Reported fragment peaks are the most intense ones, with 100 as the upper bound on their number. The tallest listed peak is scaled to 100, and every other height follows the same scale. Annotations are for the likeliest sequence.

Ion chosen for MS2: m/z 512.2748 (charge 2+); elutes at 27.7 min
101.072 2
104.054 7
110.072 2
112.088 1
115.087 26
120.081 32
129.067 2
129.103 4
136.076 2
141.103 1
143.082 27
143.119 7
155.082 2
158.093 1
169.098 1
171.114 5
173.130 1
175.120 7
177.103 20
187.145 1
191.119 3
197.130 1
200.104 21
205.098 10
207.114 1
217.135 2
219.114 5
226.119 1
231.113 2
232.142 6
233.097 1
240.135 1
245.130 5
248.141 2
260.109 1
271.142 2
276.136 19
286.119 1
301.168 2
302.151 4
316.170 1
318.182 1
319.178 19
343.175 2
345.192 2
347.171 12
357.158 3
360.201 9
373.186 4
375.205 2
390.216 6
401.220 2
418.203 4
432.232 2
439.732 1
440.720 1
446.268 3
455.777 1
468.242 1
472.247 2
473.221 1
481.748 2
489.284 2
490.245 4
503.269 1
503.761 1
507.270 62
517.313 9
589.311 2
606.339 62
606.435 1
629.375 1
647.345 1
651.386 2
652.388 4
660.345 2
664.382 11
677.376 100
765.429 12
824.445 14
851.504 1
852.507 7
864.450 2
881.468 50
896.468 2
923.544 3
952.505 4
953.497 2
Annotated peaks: 175.120: y1, 232.142: y2, 360.201: y3, 507.270: y4, 606.339: y5, 677.376: y6, 824.445: y7, 881.468: y8, 952.505: y9, 143.082: b2, 200.104: b3, 347.171: b4, 158.093: y1-NH3, 343.175: y3-NH3, 490.245: y4-NH3, 589.311: y5-NH3, 660.345: y6-NH3, 468.242: y9-NH3++, 115.087: a2, 319.178: a4, 503.269: parent-H2O++, 503.761: parent-NH3++, 129.067: int(AG), 143.119: int(AV-CO), 171.114: int(AV), 177.103: int(GF-CO), 191.119: int(FA-CO), 205.098: int(GF), 219.114: int(FA), 248.141: int(FQ-CO), 276.136: int(FQ), 318.182: int(FAV), 375.205: int(VFQ), 101.072: imm(Q), 112.088: imm(R-NH3), 120.081: imm(F)
Top candidate: AAGFAVFQGR [secure]
Elemental formula: C47H70N14O12
Calculated monoisotopic mass: 1022.5298 Da
Precursor mass error: +5.2 ppm
Bond coverage: 9 of 9
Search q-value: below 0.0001
Observed mass: 1022.535 Da
Order not shown by the fragments: none

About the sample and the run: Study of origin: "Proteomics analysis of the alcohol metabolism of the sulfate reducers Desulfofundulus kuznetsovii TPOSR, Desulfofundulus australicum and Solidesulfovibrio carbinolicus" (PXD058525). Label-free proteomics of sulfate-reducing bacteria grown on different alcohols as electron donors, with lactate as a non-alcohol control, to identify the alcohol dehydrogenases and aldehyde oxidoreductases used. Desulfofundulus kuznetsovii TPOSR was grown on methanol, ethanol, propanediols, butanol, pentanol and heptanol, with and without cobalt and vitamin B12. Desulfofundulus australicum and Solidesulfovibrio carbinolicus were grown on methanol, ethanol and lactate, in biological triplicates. Sample details: material: cells; genotype: wild type; treatment: electron donor: methanol; dose: 20 mM; medium: sulfate basal medium with cobalt and vitamin B12; time: mid-exponential phase. The protease here was trypsin. How were the spectra acquired? On Orbitrap Exploris 480, using HCD.